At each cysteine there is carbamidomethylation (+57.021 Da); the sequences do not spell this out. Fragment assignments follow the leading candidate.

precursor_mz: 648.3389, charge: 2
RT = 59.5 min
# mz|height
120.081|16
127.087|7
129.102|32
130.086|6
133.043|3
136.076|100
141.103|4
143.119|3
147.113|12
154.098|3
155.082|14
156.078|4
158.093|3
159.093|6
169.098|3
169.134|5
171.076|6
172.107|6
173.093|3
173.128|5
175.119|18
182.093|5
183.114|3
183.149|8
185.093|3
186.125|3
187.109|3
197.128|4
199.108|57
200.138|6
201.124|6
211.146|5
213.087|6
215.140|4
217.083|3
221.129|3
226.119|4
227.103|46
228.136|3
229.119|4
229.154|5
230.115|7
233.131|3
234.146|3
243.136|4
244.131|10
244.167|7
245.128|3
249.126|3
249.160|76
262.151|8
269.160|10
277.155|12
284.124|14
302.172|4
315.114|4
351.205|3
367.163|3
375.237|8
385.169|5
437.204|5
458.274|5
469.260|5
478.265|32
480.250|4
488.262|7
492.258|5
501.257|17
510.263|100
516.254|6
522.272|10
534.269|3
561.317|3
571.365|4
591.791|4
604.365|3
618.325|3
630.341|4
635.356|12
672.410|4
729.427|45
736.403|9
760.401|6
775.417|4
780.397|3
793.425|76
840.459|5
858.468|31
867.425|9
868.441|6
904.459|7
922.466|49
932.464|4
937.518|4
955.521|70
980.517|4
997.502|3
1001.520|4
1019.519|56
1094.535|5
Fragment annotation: 175.119 -> y1, 262.151 -> y2, 375.237 -> y3, 522.272 -> y4, 635.356 -> y5, 736.403 -> y6, 793.425 -> y7, 922.466 -> y8, 1019.519 -> y9, 510.263 -> y9 2+, 591.791 -> y10 2+, 277.155 -> b2, 158.093 -> y1-NH3, 245.128 -> y2-NH3, 458.274 -> y4-CH4SO, 618.325 -> y5-NH3, 729.427 -> y7-CH4SO, 775.417 -> y7-H2O, 858.468 -> y8-CH4SO, 904.459 -> y8-H2O, 955.521 -> y9-CH4SO, 478.265 -> y9-CH4SO 2+, 501.257 -> y9-H2O 2+, 249.160 -> a2, 173.128 -> LS-CO internal, 183.114 -> LS-H2O internal, 197.128 -> TL-H2O internal, 199.108 -> PE-CO internal, 201.124 -> LS internal, 215.140 -> TL internal, 227.103 -> PE internal, 284.124 -> PEG internal, 385.169 -> PEGT internal, 136.076 -> immonium Y
What it could be:
  LYPEGTLM[+15.9949]LSR, 0.99
Mods: oxidation on M8
Matched intensity: 71%
Residues whose order the peaks leave open: none

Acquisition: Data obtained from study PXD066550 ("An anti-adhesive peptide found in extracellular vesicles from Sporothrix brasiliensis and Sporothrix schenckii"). Material from Sporothrix sp. was analysed. Extracellular vesicles were isolated from two sporotrichosis agents, Sporothrix brasiliensis and Sporothrix schenckii, grown on solid medium, and their protein cargo was characterised by label-free proteomics to find shared and species-specific components. Three biological replicates per species were run, mostly in technical duplicate. For digestion, trypsin was used. Acquisition details: instrument Orbitrap Exploris 480, fragmentation HCD.